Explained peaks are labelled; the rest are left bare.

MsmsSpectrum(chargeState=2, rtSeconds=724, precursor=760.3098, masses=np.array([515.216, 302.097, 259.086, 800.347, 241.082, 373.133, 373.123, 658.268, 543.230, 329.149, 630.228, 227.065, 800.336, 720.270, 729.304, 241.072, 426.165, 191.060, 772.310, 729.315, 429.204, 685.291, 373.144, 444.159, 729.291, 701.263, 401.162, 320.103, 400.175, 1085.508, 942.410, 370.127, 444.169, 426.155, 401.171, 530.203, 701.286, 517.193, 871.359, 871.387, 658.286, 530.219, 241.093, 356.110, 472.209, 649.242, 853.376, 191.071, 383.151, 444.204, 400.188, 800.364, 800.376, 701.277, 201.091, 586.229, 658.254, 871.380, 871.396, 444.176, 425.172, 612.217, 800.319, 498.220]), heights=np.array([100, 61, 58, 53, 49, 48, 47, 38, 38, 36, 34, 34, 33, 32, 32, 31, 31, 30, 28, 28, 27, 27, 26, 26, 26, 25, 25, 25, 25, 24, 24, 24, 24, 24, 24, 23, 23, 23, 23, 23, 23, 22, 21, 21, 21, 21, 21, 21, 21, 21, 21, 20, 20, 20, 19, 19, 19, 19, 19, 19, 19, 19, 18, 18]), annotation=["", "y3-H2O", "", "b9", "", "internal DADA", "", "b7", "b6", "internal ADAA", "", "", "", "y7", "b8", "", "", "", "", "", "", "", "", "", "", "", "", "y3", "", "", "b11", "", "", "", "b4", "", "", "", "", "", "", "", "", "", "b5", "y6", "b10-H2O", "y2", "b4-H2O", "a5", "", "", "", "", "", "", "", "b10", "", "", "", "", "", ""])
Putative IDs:
1) VDADAADAAAAEEEDG (0.99)
Chemical formula: C59H90N16O31; Monoisotopic mass: 1518.5958 Da; Precursor mass error: +6.1 ppm; Stretches of unproven order: V1-D4, D15-G16

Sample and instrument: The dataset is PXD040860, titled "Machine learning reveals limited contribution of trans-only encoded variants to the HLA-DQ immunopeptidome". The sample was taken from Homo sapiens. The sample: run type: fraction series; strain: IHW09031; material: HLA-homozygous B lymphoblastoid cells; medium: RPMI with 15% fetal bovine serum and sodium pyruvate; extract: HLA-DQ-bound peptides (SPVL3 antibody affinity eluate); fraction: RP-HPLC fraction 17. No protease was used to prepare these peptides. What were the spectra measured on? TripleTOF 5600.